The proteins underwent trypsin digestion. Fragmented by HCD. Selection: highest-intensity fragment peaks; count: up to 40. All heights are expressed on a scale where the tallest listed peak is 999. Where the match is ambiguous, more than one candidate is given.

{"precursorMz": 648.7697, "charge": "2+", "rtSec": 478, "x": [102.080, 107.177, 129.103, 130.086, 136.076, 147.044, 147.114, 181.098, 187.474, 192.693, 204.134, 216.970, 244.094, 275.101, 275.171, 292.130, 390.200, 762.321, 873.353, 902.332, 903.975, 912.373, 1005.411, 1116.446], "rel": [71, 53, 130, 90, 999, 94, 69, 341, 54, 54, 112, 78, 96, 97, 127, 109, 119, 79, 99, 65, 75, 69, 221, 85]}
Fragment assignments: {"147.114": "y1+", "204.134": "y2+", "275.171": "y3+", "390.200": "y4+", "762.321": "y7+", "1005.411": "y9+", "292.130": "b2+", "129.103": "y1-H2O+", "130.086": "y1-NH3+", "873.353": "y8-NH3+", "1116.446": "y10-NH3+", "275.101": "b2-NH3+", "244.094": "internal QD", "136.076": "immonium Y"}
Sequence: YQDQNEEDAGK
Match probability: 99%
Precursor mass error: -1.3 ppm | Explained intensity: 72% | Bonds covered: 6 of 10 | Residues the ladder does not order: Y1-Q2, D3-Q4, N5-E7